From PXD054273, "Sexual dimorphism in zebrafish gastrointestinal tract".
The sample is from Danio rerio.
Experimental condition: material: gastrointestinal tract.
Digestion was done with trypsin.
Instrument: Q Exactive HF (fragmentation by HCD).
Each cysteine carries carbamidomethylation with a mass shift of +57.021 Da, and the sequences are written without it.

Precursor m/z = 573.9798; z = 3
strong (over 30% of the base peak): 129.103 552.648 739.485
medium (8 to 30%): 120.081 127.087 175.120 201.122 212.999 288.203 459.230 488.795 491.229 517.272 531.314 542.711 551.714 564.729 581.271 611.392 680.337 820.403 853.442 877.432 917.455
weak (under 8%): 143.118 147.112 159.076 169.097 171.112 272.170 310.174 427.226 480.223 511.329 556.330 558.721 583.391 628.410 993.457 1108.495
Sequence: IRDLLKPGM[+15.9949]VTGM[+15.9949]TR
ID confidence: 90%
Next best: none
Modifications: oxidation on M9 and oxidation on M13
Elemental formula: C72H130N22O22S2
Calculated monoisotopic mass: 1718.9171 Da
Precursor mass error: +0.2 ppm
Explained intensity: 54%
Bond coverage: 6 of 14
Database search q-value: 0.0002
Source protein: Leukocyte elastase inhibitor isoform X1 (serpinb1, A0AC58I2K6)
Position in protein: 144-158
Precursor neutral mass: 1718.918 Da
Order taken from the database: I1-L5, P7-M9, G12-T14
Peak identities:
552.648  prec-CH4SO 3+
739.485  b6
611.392  b5
581.271  y5
459.230  y9-CH4SO 2+
491.229  y9 2+
127.087  b2-NH3 2+
175.120  y1
820.403  y8-CH4SO
917.455  y9-CH4SO
680.337  y6
517.272  y5-CH4SO
480.223  y4
583.391  a5